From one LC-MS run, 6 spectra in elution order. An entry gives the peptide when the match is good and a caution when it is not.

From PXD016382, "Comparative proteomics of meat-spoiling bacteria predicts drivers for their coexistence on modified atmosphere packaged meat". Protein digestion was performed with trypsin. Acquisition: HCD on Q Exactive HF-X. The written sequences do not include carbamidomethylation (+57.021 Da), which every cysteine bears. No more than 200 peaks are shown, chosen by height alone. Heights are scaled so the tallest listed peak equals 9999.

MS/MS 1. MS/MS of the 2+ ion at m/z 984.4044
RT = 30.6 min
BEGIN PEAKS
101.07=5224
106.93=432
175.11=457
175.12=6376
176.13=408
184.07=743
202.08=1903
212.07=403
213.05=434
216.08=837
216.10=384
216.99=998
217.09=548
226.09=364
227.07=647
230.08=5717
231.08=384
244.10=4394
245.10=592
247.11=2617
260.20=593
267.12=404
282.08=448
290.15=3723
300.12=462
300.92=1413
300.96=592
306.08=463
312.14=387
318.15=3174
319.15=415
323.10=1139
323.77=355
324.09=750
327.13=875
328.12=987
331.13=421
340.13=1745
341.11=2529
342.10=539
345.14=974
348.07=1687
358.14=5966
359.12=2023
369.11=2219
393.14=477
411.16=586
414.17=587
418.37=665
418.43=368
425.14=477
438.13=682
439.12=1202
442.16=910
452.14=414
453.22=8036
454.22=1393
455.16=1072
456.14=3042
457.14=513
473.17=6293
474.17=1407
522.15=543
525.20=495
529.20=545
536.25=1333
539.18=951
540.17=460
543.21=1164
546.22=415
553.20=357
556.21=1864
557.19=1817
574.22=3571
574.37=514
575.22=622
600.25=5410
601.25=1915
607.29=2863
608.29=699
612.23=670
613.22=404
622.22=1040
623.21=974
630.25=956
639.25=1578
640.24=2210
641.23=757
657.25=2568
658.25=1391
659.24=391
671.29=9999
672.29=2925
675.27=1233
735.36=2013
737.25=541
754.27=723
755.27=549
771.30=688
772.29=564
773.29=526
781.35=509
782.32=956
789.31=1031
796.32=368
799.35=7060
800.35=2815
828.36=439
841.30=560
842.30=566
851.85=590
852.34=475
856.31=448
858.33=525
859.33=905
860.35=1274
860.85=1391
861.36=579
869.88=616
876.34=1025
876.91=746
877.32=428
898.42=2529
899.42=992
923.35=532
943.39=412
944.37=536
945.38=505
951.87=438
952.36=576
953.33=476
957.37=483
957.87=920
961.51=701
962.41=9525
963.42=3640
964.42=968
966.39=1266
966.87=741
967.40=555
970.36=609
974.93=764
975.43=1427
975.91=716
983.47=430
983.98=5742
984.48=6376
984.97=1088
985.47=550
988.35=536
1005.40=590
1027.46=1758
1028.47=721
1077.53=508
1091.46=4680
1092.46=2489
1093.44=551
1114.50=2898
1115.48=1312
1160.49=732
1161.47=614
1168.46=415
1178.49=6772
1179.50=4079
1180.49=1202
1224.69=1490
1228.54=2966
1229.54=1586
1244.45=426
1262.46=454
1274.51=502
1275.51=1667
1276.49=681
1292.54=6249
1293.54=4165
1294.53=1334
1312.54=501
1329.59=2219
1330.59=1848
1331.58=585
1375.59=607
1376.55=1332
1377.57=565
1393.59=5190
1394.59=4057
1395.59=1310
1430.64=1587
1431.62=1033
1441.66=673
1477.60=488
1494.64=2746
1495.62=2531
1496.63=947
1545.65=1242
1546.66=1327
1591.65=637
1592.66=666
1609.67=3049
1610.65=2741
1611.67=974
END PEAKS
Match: NDQDTTNSEYQAM[Oxidation]YDR as its M+1 isotope
Reliability: 0.99
Fragment assignments:
imm. Q 101.07
y1 175.12
y1 13C 176.13
a2 202.08
b2-H2O 212.07
b2-NH3 213.05
TN internal 216.10
DT internal 217.09
b2 230.08
b2 13C 231.08
DQ internal 244.10
DQ internal 13C 245.10
y2 290.15
QDT-H2O internal 327.13
NSE internal 331.13
b3-H2O 340.13
b3-NH3 341.11
QDT internal 345.14
b3 358.14
DQD internal 359.12
y3 453.22
y3 13C 454.22
b4-H2O 455.16
b4-NH3 456.14
b4-NH3 13C 457.14
b4 473.17
b4 13C 474.17
y4-CH4SO 536.25
a5 546.22
b5-H2O 556.21
b5-NH3 557.19
b5 574.22
b5 13C 575.22
y4 600.25
y4 13C 601.25
y5-CH4SO 607.29
y5-CH4SO 13C 608.29
b6-H2O 657.25
b6-H2O 13C 658.25
y5 671.29
y5 13C 672.29
b6 675.27
b7-H2O 771.30
b7-NH3 772.29
b7-NH3 13C 773.29
y6-H2O 781.35
y6-NH3 782.32
b7 789.31
y6 799.35
y6 13C 800.35
b8-H2O 858.33
b8-H2O 13C 859.33
y14-H2O^2 860.35
y14-H2O^2 13C 860.85
y14-H2O^2 13C2 861.36
b8 876.34
y7-CH4SO 898.42
y7-CH4SO 13C 899.42
y7 962.41
y7 13C 963.42
y7 13C2 964.42
y8-CH4SO 1027.46
y8-CH4SO 13C 1028.47
y8 1091.46
y8 13C 1092.46
y9-CH4SO 1114.50
y9-H2O 1160.49
y9-NH3 1161.47
b10 1168.46
y9 1178.49
y9 13C 1179.50
y10-CH4SO 1228.54
y10-CH4SO 13C 1229.54
y10-NH3 1275.51
y10 1292.54
y10 13C 1293.54
y11-CH4SO 1329.59
y11-CH4SO 13C 1330.59
y11-NH3 1376.55
y11-NH3 13C 1377.57
y11 1393.59
y11 13C 1394.59
y11 13C2 1395.59
y12-CH4SO 1430.64
y12-NH3 1477.60
y12 1494.64
y13-H2O 1591.65
y13-H2O 13C 1592.66
y13 1609.67

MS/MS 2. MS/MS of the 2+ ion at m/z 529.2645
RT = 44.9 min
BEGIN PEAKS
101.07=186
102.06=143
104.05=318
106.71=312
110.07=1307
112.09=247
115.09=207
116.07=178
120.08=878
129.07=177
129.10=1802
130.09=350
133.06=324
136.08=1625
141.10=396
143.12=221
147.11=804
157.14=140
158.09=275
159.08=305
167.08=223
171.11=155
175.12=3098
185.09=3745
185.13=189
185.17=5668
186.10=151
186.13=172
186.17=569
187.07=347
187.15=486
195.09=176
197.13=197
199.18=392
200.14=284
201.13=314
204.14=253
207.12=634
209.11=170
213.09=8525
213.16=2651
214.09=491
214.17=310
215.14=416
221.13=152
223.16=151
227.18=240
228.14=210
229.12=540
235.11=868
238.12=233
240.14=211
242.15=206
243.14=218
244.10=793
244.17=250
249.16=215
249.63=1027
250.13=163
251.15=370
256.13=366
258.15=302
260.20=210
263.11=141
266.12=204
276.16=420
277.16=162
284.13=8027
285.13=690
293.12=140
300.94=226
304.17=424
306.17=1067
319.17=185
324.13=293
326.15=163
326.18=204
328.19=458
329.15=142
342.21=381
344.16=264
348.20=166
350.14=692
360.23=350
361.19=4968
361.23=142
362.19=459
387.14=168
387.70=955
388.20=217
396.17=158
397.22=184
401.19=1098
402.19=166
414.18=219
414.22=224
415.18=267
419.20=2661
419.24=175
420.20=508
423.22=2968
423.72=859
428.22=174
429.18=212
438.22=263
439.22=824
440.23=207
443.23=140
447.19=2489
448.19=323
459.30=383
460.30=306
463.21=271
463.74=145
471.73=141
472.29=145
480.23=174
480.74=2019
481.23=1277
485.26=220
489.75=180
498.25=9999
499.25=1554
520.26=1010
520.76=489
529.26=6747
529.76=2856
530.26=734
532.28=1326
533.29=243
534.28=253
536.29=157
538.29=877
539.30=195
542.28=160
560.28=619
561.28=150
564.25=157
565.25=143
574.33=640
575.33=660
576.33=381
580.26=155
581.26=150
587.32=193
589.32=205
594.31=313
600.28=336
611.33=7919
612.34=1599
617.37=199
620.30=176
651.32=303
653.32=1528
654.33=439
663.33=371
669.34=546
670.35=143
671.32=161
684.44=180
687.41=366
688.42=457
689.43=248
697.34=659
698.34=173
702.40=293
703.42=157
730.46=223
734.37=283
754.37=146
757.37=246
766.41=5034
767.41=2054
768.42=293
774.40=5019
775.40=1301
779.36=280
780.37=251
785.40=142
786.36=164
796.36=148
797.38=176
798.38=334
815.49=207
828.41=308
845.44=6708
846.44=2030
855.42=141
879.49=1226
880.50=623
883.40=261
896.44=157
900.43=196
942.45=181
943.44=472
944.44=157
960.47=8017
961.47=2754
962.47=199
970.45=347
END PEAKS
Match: PDAYLHGER
Reliability: 0.99
Fragment assignments:
imm. E 102.06
imm. H 110.07
imm. R-NH3 112.09
imm. Y 136.08
y1-NH3 158.09
DA-CO internal 159.08
y1 175.12
a2 185.09
a2 13C 186.10
DA internal 187.07
HG internal 195.09
AY-CO internal 207.12
b2 213.09
b2 13C 214.09
LH-CO internal 223.16
AY internal 235.11
YL-CO internal 249.16
y4^2 249.63
y4^2 13C 250.13
LH internal 251.15
a3 256.13
b3-H2O 266.12
YL internal 277.16
b3 284.13
b3 13C 285.13
y2 304.17
y5^2 306.17
HGE internal 324.13
y3-NH3 344.16
AYL internal 348.20
DAY internal 350.14
y3 361.19
y3 13C 362.19
y6^2 387.70
y6^2 13C 388.20
a4 419.20
a4 13C 420.20
y7^2 423.22
y7^2 13C 423.72
b4-H2O 429.18
b4 447.19
b4 13C 448.19
y8-H2O^2 471.73
y4-H2O 480.23
y8^2 480.74
AYLH internal 485.26
y4 498.25
y4 13C 499.25
p-H2O^2 520.26
p-H2O^2 13C 520.76
p^2 529.26
p^2 13C 529.76
a5 532.28
a5 13C 533.29
b5 560.28
b5 13C 561.28
y5-NH3 594.31
y5 611.33
y5 13C 612.34
a6 669.34
b6 697.34
b6 13C 698.34
b7 754.37
y6-NH3 757.37
y6 774.40
y6 13C 775.40
y7-NH3 828.41
y7 845.44
y7 13C 846.44
b8 883.40
y8-H2O 942.45
y8-NH3 943.44
y8-NH3 13C 944.44
y8 960.47
y8 13C 961.47
y8 13C2 962.47

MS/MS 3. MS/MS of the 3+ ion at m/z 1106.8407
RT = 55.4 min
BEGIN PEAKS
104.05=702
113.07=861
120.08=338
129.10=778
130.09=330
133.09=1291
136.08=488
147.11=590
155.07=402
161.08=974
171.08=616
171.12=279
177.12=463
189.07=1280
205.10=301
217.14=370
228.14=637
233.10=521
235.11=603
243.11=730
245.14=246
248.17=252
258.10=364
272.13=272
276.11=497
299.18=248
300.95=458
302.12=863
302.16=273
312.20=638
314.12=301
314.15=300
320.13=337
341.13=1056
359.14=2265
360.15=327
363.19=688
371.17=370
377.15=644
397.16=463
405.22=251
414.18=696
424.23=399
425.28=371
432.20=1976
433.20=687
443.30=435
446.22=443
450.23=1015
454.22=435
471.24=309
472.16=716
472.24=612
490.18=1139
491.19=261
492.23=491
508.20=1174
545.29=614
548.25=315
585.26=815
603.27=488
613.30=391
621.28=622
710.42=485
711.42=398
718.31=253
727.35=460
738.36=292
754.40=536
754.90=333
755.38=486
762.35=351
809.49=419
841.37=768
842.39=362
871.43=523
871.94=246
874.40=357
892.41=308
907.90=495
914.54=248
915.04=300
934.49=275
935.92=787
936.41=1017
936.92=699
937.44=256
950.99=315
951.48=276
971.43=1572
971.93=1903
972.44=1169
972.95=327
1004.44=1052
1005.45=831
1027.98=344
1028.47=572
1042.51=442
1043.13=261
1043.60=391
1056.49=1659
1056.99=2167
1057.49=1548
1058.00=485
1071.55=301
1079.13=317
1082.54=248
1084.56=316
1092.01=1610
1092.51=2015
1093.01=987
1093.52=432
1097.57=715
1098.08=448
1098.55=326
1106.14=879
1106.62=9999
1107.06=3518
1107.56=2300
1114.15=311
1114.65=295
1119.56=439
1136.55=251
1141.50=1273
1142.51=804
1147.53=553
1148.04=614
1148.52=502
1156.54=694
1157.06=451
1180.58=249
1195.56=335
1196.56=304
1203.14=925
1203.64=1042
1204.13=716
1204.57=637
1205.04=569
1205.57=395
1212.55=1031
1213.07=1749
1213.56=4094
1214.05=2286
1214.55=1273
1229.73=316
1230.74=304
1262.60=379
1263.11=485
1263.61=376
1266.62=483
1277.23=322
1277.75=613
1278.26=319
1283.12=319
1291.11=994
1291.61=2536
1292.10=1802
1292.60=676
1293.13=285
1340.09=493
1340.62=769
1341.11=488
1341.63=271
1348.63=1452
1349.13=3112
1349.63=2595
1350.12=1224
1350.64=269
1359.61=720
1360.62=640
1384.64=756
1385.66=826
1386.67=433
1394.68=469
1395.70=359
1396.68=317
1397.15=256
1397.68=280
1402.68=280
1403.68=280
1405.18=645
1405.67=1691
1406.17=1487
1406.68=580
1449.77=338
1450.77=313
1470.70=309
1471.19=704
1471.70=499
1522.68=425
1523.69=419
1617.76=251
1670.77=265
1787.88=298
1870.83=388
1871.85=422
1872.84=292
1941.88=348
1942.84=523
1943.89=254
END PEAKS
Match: GMSTMIDGVNQAGIAGGSFYFAHYNNYSSEK as its M+2 isotope
Reliability: 0.60
Also possible: GMSTMIDGVN[Deamidated]QAGIAGGSFYFAHYNNYSSEK as its M+1 isotope (confidence 0.20); GMSTMIDGVNQ[Deamidated]AGIAGGSFYFAHYNNYSSEK as its M+1 isotope (confidence 0.20)
A deamidated peptide is hard to tell from a heavier isotope of the unmodified one.
Fragment assignments, assuming the first:
imm. M 104.05
imm. F 120.08
y1-H2O 129.10
y1-NH3 130.09
imm. Y 136.08
y1 147.11
a2 161.08
b2 189.07
b3-H2O 258.10
DGV internal 272.13
b3 276.11
GIAG internal 299.18
NQA internal 314.15
b4-H2O 359.14
y3 363.19
NQAG internal 371.17
b4 377.15
y4 450.23
b5-H2O 490.18
b5-H2O 13C 491.19
b5 508.20
b6-H2O 603.27
b6 621.28
b7-H2O 718.31
y7 841.37
b9-H2O 874.40
b9 892.41
y16^2 935.92
y16^2 13C 936.41
y16^2 13C2 936.92
y17^2 971.43
y17^2 13C 971.93
y17^2 13C2 972.44
y17^2 13C3 972.95
y8 1004.44
y8 13C 1005.45
y18^2 1027.98
y18^2 13C 1028.47
y19^2 1056.49
y19^2 13C 1056.99
y19^2 13C2 1057.49
y19^2 13C3 1058.00
y20^2 1092.01
y20^2 13C 1092.51
y20^2 13C2 1093.01
y20^2 13C3 1093.52
y9 1141.50
y9 13C 1142.51
y21-NH3^2 1147.53
y21-NH3^2 13C 1148.04
b23-NH3^2 1148.52
y22-NH3^2 1204.57
y10 1212.55
y22^2 1213.07
y22^2 13C 1213.56
y22^2 13C2 1214.05
y22^2 13C3 1214.55
y23^2 1262.60
y23^2 13C 1263.11
y23^2 13C2 1263.61
y24^2 1291.11
y24^2 13C 1291.61
y24^2 13C2 1292.10
y24^2 13C3 1292.60
y25-NH3^2 1340.09
y25^2 1348.63
y25^2 13C 1349.13
y25^2 13C2 1349.63
y11 1359.61
y11 13C 1360.62
y26^2 1405.18
y26^2 13C 1405.67
y26^2 13C2 1406.17
y26^2 13C3 1406.68
y27^2 1470.70
y27^2 13C 1471.19
y27^2 13C2 1471.70
y12 1522.68
y12 13C 1523.69
y16 1870.83
y17 1941.88

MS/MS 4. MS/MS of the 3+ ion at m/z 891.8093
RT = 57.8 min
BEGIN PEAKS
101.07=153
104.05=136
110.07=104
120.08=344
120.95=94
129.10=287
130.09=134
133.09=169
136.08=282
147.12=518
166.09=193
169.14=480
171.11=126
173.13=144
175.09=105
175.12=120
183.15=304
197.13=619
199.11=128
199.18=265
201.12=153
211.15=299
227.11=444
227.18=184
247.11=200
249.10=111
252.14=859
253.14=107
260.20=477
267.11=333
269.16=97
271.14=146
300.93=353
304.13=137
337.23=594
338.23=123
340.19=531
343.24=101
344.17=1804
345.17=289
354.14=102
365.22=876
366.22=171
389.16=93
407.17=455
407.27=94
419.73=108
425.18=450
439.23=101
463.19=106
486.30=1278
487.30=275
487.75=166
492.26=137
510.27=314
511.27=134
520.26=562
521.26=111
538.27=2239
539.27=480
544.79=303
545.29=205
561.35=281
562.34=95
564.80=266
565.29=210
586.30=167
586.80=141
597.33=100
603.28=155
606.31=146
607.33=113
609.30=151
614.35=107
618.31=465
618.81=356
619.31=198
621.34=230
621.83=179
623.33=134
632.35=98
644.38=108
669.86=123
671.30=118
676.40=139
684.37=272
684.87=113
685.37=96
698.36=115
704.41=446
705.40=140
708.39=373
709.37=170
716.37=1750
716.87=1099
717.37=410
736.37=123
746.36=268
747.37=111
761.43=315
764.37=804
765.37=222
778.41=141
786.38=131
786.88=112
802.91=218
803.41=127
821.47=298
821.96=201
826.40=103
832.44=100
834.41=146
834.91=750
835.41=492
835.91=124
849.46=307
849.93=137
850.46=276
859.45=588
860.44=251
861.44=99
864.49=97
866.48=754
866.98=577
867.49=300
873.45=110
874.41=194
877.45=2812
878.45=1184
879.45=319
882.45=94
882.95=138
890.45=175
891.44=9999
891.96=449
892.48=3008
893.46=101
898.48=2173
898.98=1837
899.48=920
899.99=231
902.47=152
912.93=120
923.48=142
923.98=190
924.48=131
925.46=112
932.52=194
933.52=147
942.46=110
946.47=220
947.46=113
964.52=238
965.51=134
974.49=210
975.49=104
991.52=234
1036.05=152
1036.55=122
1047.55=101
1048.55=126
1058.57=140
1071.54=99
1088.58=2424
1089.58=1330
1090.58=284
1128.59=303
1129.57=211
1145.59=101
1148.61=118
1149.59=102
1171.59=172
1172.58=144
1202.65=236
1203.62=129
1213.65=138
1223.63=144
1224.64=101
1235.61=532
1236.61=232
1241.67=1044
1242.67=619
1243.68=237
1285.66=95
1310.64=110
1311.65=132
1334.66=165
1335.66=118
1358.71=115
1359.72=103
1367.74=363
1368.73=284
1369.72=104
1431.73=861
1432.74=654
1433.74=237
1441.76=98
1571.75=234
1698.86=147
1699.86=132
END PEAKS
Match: EHSALPELPPGLPVM[Oxidation]PTEFQPELK as its M+1 isotope
Reliability: 0.99
Fragment assignments:
imm. Q 101.07
imm. M 104.05
imm. H 110.07
imm. F 120.08
y1-H2O 129.10
y1-NH3 130.09
y1 147.12
PV-CO internal 169.14
GL internal 171.11
LP-CO internal 183.15
PV internal 197.13
PT internal 199.11
LP internal 211.15
PE internal 227.11
VM[Oxidation] internal 247.11
b2-H2O 249.10
PPG internal 252.14
PPG internal 13C 253.14
y2 260.20
b2 267.11
LPE internal 340.19
PVM[Oxidation] internal 344.17
PVM[Oxidation] internal 13C 345.17
b3 354.14
LPPG internal 365.22
b4-H2O 407.17
b4 425.18
b8^2 439.23
y4 486.30
y4 13C 487.30
a5 510.27
b5-H2O 520.26
b5 538.27
b5 13C 539.27
y9^2 544.79
PPGLPV internal 561.35
b11^2 564.80
y5-NH3 597.33
y10-H2O^2 609.30
y10^2 618.31
y10^2 13C 618.81
y10^2 13C2 619.31
b12^2 621.34
b13^2 669.86
y12-CH4SO^2 684.37
y12-CH4SO^2 13C 684.87
y12-CH4SO^2 13C2 685.37
y12^2 716.37
y12^2 13C 716.87
y12^2 13C2 717.37
a7 736.37
b7-H2O 746.36
b7-H2O 13C 747.37
y6 761.43
b7 764.37
b7 13C 765.37
b16-H2O^2 832.44
a8 849.46
b8-H2O 859.45
b8-H2O 13C 860.44
y16-CH4SO^2 866.48
y16-CH4SO^2 13C 866.98
y16-CH4SO^2 13C2 867.49
y7-NH3 873.45
b8 877.45
b8 13C 878.45
b8 13C2 879.45
y16^2 898.48
y16^2 13C 898.98
y16^2 13C2 899.48
y16^2 13C3 899.99
y8 991.52
y9 1088.58
y9 13C 1089.58
y9 13C2 1090.58
b11 1128.59
y10 1235.61
y10 13C 1236.61
b12 1241.67
b12 13C 1242.67
b12 13C2 1243.68
y12-CH4SO 1367.74
y12 1431.73
y12 13C 1432.74
y12 13C2 1433.74

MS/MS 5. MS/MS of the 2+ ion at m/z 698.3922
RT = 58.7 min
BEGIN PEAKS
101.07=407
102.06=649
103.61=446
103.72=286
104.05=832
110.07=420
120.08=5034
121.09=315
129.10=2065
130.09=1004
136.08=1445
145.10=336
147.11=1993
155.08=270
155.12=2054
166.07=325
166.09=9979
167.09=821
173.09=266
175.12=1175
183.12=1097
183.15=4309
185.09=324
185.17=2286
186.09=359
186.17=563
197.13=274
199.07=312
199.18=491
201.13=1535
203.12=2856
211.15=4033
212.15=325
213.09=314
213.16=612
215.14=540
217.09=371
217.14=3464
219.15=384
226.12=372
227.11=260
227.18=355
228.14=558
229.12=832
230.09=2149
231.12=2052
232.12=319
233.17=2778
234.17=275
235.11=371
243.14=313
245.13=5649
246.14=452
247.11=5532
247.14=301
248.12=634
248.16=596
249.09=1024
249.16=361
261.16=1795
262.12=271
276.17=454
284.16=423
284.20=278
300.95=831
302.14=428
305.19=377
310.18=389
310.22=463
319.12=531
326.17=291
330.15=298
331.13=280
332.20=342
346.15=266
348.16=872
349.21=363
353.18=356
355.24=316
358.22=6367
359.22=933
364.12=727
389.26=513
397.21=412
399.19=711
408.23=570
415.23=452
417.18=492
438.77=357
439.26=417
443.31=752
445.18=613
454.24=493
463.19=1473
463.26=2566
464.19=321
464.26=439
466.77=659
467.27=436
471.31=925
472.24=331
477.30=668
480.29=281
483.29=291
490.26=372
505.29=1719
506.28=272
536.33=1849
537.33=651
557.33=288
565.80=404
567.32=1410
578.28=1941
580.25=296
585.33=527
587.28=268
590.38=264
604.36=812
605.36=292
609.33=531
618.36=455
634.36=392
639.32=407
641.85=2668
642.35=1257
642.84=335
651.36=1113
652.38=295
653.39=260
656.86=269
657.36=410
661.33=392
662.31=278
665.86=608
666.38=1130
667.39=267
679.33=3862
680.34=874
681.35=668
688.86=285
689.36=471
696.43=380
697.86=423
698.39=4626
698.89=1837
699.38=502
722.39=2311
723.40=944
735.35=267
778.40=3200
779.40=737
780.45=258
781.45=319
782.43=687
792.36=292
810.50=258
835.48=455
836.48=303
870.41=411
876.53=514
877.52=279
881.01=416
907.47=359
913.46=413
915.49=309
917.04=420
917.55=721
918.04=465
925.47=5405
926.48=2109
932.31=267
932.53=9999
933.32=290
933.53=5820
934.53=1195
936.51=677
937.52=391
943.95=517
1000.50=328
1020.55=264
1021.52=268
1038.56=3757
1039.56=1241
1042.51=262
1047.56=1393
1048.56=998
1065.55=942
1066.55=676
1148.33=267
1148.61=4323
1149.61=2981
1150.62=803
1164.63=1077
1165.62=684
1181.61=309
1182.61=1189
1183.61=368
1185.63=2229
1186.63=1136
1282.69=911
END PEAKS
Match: IPFLFVTN[Deamidated]NTTK
Reliability: 0.95
Fragment assignments:
imm. F 120.08
imm. F 13C 121.09
y1-H2O 129.10
y1-NH3 130.09
y1 147.11
a2 183.15
b2 211.15
b2 13C 212.15
y2 248.16
TN[Deamidated]N internal 331.13
y3 349.21
b3 358.22
b3 13C 359.22
FLF internal 408.23
a4 443.31
y8-H2O^2 454.24
y4 463.26
y4 13C 464.26
b4 471.31
PFLF internal 505.29
y5 578.28
y11^2 641.85
y11^2 13C 642.35
y11^2 13C2 642.84
y6-H2O 661.33
y6-NH3 662.31
y6 679.33
y6 13C 680.34
p^2 698.39
p^2 13C 698.89
p^2 13C2 699.38
y7 778.40
y8-H2O 907.47
y8 925.47
y8 13C 926.48
y9-H2O 1020.55
y9 1038.56
y9 13C 1039.56
b9 1047.56
b9 13C 1048.56
b10 1148.61
b10 13C 1149.61
b10 13C2 1150.62
y10 1185.63
y10 13C 1186.63
y11 1282.69

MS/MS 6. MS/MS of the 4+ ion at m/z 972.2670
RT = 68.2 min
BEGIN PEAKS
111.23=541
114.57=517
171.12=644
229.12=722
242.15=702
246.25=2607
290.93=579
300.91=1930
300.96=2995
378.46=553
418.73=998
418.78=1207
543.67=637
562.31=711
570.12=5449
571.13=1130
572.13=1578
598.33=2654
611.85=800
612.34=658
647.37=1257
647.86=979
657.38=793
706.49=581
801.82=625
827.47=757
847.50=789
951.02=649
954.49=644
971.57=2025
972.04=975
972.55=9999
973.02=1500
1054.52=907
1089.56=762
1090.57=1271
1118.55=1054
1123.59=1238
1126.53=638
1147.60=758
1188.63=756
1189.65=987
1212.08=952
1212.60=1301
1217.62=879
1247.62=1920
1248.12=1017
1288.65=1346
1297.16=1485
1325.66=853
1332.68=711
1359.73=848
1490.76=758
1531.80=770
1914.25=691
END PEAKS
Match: LDVSDKPTPVAVAVAELDQLVNDKELAIQM[Oxidation]Q[Deamidated]DFEK
Reliability: 0.20
Also possible: LDVSDKPTPVAVAVAELDQLVNDKELAIQ[Deamidated]M[Oxidation]QDFEK (confidence 0.20); LDVSDKPTPVAVAVAELDQLVN[Deamidated]DKELAIQM[Oxidation]QDFEK (confidence 0.10); something unlisted (confidence 0.50)
The doubt is over which residue is modified.
Fragment assignments, assuming the first:
b2 229.12
b11^2 562.31
b12^2 611.85
b12^2 13C 612.34
b13^2 647.37
b11 1123.59
y9 1126.53
y19^2 1147.60
y20^2 1212.08
y21^2 1247.62
y21^2 13C 1248.12
y22-NH3^2 1288.65
y22^2 1297.16
y23^2 1332.68